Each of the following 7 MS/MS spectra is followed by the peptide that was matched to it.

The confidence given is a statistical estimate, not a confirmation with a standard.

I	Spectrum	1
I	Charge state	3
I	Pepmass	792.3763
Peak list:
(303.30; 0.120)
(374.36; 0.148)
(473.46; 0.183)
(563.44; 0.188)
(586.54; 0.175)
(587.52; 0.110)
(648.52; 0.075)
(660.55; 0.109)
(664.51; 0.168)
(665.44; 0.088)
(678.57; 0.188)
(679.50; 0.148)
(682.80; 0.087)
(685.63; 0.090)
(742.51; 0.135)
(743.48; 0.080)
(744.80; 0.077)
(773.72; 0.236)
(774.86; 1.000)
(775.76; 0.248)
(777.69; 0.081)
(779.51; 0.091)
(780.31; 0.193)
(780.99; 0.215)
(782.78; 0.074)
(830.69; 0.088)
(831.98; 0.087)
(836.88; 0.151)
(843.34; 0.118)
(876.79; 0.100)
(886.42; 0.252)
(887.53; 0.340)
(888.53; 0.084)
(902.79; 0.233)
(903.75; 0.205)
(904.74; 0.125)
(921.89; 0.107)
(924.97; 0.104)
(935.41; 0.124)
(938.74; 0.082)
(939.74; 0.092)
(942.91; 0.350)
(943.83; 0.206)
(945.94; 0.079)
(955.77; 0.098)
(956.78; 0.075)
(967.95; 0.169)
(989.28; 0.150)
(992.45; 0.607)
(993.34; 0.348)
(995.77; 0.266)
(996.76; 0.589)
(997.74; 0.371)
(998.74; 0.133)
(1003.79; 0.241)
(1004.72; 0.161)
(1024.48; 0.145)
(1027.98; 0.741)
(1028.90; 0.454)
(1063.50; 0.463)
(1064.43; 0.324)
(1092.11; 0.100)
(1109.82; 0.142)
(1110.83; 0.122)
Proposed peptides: {"YDDLPEQSFYMVGGIDEVVAK": "90%"}
Mods: none
Formula: C107H159N23O36S
Theoretical neutral mass: 2374.1039 Da
Precursor error: +1.3 ppm
Backbone bonds with an ion: 4 of 20
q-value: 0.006
Peak annotations:
- y6, 660.55
- y9, 887.53
- y16++, 886.42
- y17++, 935.41
- b12++, 744.80
- b7-H2O, 843.34
- y9 iso1, 888.53

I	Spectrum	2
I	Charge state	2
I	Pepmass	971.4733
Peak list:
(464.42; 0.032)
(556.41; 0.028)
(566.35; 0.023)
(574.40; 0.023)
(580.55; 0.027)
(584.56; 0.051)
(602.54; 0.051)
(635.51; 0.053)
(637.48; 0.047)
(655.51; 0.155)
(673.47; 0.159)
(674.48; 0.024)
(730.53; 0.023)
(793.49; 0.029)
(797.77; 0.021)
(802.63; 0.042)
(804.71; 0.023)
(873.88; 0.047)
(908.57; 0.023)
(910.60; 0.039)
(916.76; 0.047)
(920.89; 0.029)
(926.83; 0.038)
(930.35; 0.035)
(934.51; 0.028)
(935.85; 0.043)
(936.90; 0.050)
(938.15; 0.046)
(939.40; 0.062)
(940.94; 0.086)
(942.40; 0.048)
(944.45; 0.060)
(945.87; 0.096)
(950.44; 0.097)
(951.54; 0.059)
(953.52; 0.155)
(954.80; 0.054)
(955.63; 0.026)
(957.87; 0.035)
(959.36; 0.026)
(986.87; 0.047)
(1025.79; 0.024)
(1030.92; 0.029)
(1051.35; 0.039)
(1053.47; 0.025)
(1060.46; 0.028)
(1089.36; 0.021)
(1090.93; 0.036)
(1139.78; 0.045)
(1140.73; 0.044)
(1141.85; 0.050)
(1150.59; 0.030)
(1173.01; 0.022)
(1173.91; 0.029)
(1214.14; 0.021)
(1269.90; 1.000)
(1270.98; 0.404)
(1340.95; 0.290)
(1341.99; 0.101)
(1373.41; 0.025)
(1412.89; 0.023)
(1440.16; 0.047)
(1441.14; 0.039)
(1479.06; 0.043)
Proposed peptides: {"GETSGAVAPPSDAPAAVSTEK": "90%"}
Mods: none
Formula: C81H132N22O33
Theoretical neutral mass: 1940.9327 Da
Precursor error: -0.3 ppm
Backbone bonds with an ion: 6 of 20
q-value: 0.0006
Peak annotations:
- y4, 464.42
- y8, 802.63
- y9, 873.88
- y13, 1269.90
- y14, 1340.95
- b7, 602.54
- b8, 673.47
- b11, 954.80
- b17, 1479.06
- b7-H2O, 584.56
- b8-H2O, 655.51
- b8 iso1, 674.48
- b11 iso1, 955.63
- y13 iso1, 1270.98
- y14 iso1, 1341.99

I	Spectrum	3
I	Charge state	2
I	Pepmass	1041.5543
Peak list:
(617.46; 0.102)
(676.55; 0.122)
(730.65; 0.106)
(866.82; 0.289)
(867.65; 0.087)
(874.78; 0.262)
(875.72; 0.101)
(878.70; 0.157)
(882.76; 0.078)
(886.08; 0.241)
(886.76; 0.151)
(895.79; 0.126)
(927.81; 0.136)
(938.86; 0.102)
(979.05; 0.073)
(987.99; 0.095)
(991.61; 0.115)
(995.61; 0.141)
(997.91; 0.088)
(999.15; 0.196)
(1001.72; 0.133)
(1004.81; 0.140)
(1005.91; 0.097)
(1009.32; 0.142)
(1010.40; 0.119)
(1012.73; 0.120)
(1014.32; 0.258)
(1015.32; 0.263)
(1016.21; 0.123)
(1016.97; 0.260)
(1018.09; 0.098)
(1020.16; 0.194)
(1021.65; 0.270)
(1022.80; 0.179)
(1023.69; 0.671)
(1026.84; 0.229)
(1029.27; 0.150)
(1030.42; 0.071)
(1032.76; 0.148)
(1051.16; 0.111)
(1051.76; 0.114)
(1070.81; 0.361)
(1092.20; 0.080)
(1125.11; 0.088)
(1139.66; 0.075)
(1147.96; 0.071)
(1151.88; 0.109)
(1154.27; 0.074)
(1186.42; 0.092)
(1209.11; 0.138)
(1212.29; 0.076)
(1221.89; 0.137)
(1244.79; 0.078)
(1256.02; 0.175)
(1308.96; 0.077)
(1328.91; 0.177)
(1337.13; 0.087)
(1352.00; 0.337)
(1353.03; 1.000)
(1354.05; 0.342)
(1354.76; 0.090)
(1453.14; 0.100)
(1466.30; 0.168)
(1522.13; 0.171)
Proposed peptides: {"EVVSSDLPGKPVPTDAITEK": "90%"}
Mods: none
Formula: C91H152N22O33
Theoretical neutral mass: 2081.0892 Da
Precursor error: +2.3 ppm
Backbone bonds with an ion: 8 of 19
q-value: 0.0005
Peak annotations:
- y6, 676.55
- y8, 874.78
- y10, 1070.81
- y12, 1256.02
- y13, 1353.03
- y18++, 927.81
- b6, 617.46
- b7, 730.65
- b10, 1012.73
- b15, 1522.13
- p-H2O++, 1032.76
- y8 iso1, 875.72
- y13 iso1, 1354.05

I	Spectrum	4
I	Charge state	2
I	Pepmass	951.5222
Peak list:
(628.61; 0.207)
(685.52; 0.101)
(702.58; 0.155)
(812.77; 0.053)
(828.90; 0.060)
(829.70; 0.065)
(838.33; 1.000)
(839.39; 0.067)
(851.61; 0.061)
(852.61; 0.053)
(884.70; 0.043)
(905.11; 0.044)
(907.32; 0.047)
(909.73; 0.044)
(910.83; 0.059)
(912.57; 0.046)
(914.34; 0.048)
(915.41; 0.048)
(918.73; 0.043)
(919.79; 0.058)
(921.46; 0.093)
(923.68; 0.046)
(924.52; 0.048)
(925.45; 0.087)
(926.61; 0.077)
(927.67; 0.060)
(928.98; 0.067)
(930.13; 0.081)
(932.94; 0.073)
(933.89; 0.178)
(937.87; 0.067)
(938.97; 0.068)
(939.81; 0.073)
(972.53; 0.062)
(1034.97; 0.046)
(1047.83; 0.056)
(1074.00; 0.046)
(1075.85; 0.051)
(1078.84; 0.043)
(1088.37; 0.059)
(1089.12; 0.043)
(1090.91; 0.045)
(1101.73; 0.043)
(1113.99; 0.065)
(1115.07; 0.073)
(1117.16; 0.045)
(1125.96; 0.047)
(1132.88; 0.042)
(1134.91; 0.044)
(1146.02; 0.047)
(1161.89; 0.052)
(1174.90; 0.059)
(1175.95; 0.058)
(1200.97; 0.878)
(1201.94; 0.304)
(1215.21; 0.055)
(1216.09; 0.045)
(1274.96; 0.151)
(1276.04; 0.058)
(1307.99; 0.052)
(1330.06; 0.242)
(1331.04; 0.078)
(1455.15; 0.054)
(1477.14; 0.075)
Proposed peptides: {"LNPTFEPGSFAIPIASIK": "90%"}
Mods: none
Formula: C90H140N20O25
Theoretical neutral mass: 1901.0299 Da
Precursor error: -0.0 ppm
Backbone bonds with an ion: 7 of 17
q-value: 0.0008
Peak annotations:
- y6, 628.61
- y8, 812.77
- y12, 1200.97
- y13, 1330.06
- y14, 1477.14
- y16++, 838.33
- b6, 702.58
- b10, 1090.91
- b11, 1161.89
- b12, 1274.96
- b6-NH3, 685.52
- b9-H2O, 925.45
- y12 iso1, 1201.94
- b12 iso1, 1276.04
- y13 iso1, 1331.04

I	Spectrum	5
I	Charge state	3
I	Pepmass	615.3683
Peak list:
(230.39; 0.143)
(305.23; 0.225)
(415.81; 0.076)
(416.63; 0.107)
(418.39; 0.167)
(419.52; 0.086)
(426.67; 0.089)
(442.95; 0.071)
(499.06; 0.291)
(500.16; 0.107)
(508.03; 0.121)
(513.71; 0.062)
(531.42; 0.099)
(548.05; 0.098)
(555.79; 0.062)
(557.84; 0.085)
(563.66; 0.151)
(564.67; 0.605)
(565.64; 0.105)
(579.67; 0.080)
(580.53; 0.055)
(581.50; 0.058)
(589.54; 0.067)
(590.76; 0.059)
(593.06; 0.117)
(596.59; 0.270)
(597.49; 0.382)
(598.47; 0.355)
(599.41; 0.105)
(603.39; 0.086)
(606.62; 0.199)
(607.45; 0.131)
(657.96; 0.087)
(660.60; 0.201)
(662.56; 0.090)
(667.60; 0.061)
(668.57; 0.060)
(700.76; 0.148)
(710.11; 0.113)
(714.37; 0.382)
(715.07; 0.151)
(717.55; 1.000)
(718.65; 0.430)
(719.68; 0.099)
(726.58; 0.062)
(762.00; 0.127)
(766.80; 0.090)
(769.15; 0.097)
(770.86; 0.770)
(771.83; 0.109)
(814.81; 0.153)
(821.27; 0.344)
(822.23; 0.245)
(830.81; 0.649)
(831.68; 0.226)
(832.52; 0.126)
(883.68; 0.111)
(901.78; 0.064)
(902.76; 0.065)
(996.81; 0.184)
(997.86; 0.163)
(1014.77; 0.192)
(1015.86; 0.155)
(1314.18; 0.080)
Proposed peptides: {"LAQLGIAFSIIGELITGK": "99%"}
Mods: none
Formula: C86H146N20O24
Theoretical neutral mass: 1843.0819 Da
Precursor error: +0.6 ppm
Backbone bonds with an ion: 12 of 17
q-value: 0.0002
Peak annotations:
- y3, 305.23
- y4, 418.39
- y5, 531.42
- y6, 660.60
- y7, 717.55
- y8++, 415.81
- y11++, 589.54
- y14++, 710.11
- y15++, 766.80
- b6, 596.59
- b7, 667.60
- b9, 901.78
- b10, 1014.77
- b10++, 508.03
- b11++, 564.67
- b12++, 593.06
- b14++, 714.37
- b15++, 770.86
- b16++, 821.27
- b9-H2O, 883.68
- b10-H2O++, 499.06
- b11-H2O++, 555.79
- y16++ or y8, 830.81
- y7 iso1, 718.65
- b10 iso1, 1015.86

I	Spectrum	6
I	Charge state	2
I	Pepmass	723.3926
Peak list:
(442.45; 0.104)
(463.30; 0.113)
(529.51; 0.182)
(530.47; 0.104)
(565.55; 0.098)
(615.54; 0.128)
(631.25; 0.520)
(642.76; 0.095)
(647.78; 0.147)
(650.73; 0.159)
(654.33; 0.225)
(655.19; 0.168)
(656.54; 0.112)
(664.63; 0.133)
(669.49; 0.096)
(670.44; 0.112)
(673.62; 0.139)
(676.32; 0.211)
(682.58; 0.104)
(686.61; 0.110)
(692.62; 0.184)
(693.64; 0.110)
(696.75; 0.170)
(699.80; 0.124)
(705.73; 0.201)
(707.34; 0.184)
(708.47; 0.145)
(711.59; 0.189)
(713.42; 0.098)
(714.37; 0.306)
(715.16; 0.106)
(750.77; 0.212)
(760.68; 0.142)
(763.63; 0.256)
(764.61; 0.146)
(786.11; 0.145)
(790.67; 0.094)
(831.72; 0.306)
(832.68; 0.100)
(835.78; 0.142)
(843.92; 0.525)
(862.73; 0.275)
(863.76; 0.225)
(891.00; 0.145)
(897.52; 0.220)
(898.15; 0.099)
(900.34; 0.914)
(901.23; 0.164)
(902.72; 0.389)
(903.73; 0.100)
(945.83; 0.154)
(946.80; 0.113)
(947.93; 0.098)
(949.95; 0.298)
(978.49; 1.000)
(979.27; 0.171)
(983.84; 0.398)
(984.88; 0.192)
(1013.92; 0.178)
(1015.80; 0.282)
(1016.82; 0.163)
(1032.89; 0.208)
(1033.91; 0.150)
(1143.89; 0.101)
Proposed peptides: {"TDTILAAEEEILK": "90%"}
Mods: none
Formula: C63H108N14O24
Theoretical neutral mass: 1444.7661 Da
Precursor error: +3.1 ppm
Backbone bonds with an ion: 4 of 12
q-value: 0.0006
Peak annotations:
- y6, 760.68
- y7, 831.72
- y8, 902.72
- y9, 1015.80
- b6, 615.54
- b7, 686.61
- p-H2O++, 714.37
- y7 iso1, 832.68
- y8 iso1, 903.73
- y9 iso1, 1016.82

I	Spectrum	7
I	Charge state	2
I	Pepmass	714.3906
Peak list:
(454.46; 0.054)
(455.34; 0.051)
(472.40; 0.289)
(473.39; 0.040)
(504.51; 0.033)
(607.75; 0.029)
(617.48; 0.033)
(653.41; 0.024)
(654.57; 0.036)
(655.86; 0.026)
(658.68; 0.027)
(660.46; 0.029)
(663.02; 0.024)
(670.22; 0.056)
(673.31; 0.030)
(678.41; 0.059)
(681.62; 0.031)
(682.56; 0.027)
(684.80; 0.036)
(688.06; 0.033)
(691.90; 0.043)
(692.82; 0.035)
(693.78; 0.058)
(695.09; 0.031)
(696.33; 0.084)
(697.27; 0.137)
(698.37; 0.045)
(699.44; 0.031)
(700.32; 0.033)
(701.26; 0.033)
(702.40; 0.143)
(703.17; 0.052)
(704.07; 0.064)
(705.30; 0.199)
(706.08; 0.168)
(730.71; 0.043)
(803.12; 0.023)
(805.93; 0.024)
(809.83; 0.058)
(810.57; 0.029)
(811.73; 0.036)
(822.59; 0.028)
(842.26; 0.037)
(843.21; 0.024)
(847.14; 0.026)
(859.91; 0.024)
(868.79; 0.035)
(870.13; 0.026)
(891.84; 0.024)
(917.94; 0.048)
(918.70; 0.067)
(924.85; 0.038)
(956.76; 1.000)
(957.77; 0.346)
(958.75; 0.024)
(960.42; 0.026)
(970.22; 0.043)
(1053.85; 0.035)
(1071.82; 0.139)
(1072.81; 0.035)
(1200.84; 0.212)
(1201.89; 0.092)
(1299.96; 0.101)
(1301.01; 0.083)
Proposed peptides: {"KVEDPELLESIR": "99%"}
Mods: none
Formula: C62H106N16O22
Theoretical neutral mass: 1426.7668 Da
Precursor error: -0.1 ppm
Backbone bonds with an ion: 7 of 11
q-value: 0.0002
Peak annotations:
- y4, 504.51
- y5, 617.48
- y6, 730.71
- y8, 956.76
- y9, 1071.82
- y10, 1200.84
- y11, 1299.96
- b4, 472.40
- b7, 811.73
- b4-H2O, 454.46
- p-H2O++, 705.30
- b4 iso1, 473.39
- y8 iso1, 957.77
- y9 iso1, 1072.81
- y10 iso1, 1201.89
- y11 iso1, 1301.01

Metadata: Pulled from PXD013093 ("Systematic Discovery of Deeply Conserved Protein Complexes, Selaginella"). Origin (species): Selaginella moellendorffii. Conditions of this sample: run type: fraction series; material: green tissue; extract: native protein extract, size exclusion chromatography; fraction: SEC fraction 23. The protease here was trypsin. Tandem mass spectra were obtained on Orbitrap Fusion Lumos. Fragment tolerance: 0.5 m/z.